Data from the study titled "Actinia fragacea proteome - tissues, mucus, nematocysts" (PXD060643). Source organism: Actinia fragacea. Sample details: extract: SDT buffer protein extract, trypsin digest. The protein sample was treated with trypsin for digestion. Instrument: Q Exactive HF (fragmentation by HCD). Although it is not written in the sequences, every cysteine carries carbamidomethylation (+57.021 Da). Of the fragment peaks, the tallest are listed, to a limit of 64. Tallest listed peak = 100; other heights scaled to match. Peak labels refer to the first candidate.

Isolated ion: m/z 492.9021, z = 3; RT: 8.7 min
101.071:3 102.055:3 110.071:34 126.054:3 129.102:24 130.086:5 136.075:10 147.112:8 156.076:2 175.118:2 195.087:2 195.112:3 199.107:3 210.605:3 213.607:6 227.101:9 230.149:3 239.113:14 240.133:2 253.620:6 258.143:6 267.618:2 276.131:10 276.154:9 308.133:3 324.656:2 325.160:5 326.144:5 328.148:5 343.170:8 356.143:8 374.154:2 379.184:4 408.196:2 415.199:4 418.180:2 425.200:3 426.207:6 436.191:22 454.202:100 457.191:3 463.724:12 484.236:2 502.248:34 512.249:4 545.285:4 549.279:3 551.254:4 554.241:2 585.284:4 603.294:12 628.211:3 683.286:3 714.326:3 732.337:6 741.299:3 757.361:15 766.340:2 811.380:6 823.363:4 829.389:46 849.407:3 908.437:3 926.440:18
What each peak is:
454.202 b4
829.389 y7
110.071 immonium H
502.248 y4
129.102 y1-H2O
436.191 b4-H2O
926.440 y8
239.113 b2
603.294 y5
463.724 y8^2+
276.131 b5^2+
276.154 y2
227.101 internal PE
147.112 y1
356.143 internal PEE
426.207 a4
811.380 y7-H2O
258.143 y2-H2O
732.337 y6
328.148 internal PET
130.086 y1-NH3
326.144 b3
551.254 b5
512.249 y9^2+
415.199 y7^2+
585.284 y5-H2O
195.112 internal PP
102.055 immonium E
457.191 internal ETPE
199.107 internal TP
714.326 y6-H2O
308.133 b3-H2O
683.286 internal PETPEE
101.071 immonium Q
908.437 y8-H2O
425.200 internal PPET
484.236 y4-H2O
324.656 b6^2+
267.618 b5-NH3^2+
554.241 internal PETPE
Peptide: HTSQPPPETPEEK, probability 99%
Mods: none; Precursor error: -3.2 ppm; Backbone bonds with an ion: 10 of 12; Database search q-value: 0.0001; Source protein: Death-associated protein 1-like (LOC116287174, A0A6P8GZT7); Position in protein: 31-43; Precursor neutral mass: 1475.684 Da; Cleavage: one end was not made by the enzyme; Residues whose order the peaks leave open: H1-T2, P10-E11